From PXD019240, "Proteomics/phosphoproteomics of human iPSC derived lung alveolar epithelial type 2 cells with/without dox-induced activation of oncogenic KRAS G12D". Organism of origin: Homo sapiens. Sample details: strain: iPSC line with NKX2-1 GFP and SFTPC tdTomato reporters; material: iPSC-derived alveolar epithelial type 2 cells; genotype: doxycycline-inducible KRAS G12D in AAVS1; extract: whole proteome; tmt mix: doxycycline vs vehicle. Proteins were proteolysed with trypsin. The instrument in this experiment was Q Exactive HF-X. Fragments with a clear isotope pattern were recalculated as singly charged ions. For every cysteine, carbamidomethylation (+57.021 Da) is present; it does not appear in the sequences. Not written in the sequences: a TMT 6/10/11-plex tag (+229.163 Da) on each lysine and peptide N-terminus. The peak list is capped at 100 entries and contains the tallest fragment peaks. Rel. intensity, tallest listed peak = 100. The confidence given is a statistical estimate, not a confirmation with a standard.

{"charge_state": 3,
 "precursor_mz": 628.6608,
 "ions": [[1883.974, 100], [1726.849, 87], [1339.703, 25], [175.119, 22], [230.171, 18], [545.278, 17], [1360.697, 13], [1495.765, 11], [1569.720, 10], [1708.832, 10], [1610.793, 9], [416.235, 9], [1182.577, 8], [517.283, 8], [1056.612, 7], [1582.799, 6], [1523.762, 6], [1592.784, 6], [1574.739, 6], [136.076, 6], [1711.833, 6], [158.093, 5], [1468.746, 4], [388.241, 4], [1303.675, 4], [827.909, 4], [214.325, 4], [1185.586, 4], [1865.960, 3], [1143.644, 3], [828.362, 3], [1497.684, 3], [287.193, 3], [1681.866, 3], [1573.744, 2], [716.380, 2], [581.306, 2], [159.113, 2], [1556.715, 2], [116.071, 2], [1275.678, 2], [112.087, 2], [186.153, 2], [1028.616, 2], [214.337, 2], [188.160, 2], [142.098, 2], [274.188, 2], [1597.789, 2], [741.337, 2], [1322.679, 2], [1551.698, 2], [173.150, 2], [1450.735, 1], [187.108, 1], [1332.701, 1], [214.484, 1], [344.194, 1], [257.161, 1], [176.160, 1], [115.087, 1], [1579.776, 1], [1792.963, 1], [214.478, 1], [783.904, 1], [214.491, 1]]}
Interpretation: GEEPGKSCGYSVR
Assignment confidence: 0.99
Mods: only the fixed ones
Molecular formula: C74[13C]8H132N20[15N]2O26S
Precursor error: -0.4 ppm
Backbone bonds with an ion: 10 of 12
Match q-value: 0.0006
Neutral mass: 1882.961 Da
Order taken from the database: P4-K6
Peaks accounted for: imm(R-NH3) 112.09; imm(Y) 136.08; y1-NH3+ 158.09; y1+ 175.12; tag ion 230.17; y2-NH3+ 257.16; y2+ 274.19; b1+ 287.19; y3-NH3+ 344.19; a2+ 388.24; b2+ 416.24; a3+ 517.28; b3+ 545.28; y5+ 581.31; y6+ 741.34; y7+ 828.36; a6+ 1028.62; b6+ 1056.61; b7+ 1143.64; a8+ 1275.68; b8+ 1303.68; y10-NH3+ 1322.68; a9+ 1332.70; y10+ 1339.70; b9+ 1360.70; y11-H2O+ 1450.74; y11+ 1468.75; a10+ 1495.77; b10+ 1523.76; y12-H2O+ 1579.78; a11+ 1582.80; b11-H2O+ 1592.78; y12+ 1597.79; b11+ 1610.79; precursor+ 1883.97